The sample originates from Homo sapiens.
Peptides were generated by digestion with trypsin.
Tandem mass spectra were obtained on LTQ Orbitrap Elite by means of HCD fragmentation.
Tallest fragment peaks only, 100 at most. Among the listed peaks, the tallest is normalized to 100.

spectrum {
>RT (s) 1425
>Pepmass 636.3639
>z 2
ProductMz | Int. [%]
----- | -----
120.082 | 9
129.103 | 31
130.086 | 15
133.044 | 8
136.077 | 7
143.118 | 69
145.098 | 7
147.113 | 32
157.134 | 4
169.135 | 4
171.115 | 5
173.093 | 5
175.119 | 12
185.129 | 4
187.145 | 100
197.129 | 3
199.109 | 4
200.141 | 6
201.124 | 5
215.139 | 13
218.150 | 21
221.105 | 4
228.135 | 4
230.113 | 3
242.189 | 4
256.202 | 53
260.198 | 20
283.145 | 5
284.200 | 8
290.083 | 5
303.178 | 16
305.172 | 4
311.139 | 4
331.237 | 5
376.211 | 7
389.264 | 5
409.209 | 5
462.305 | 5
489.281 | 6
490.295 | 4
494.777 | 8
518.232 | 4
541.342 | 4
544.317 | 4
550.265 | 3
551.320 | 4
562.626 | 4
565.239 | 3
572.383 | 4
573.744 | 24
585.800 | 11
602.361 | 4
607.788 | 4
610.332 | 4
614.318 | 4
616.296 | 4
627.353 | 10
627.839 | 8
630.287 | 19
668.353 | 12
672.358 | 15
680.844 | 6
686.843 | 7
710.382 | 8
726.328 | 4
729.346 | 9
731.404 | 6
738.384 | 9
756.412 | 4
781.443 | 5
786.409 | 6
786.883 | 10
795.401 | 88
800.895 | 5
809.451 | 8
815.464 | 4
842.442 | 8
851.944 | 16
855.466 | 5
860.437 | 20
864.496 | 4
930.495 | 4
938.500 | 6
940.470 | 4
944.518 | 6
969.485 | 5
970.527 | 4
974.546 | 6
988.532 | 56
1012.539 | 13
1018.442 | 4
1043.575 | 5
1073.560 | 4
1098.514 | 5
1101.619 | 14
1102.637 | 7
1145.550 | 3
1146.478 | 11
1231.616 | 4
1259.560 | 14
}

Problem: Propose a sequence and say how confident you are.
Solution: (+57.02)-IIKEEINDIK
Match confidence: 85%

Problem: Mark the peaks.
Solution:
m/z 129.103: y1-H2O
m/z 130.086: y1-NH3
m/z 143.118: a1
m/z 147.113: y1
m/z 171.115: b1
m/z 242.189: y2-H2O
m/z 256.202: a2
m/z 260.198: y2
m/z 284.200: b2
m/z 489.281: y4
m/z 494.777: y8++
m/z 541.342: b4
m/z 551.320: y9++
m/z 602.361: y5
m/z 627.353: parent-H2O++
m/z 627.839: parent-NH3++
m/z 731.404: y6
m/z 842.442: y7-H2O
m/z 860.437: y7
m/z 970.527: y8-H2O
m/z 988.532: y8
m/z 1012.539: b8
m/z 1101.619: y9

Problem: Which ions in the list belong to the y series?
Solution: y1, y2, y4, y5, y6, y7, y8 and y9.

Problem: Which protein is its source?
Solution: Cyclic GMP-AMP synthase (CGAS, Q8N884), residues 283 to 292.

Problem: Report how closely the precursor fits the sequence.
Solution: Theoretical m/z = 636.3639, thus error = 0.0 ppm.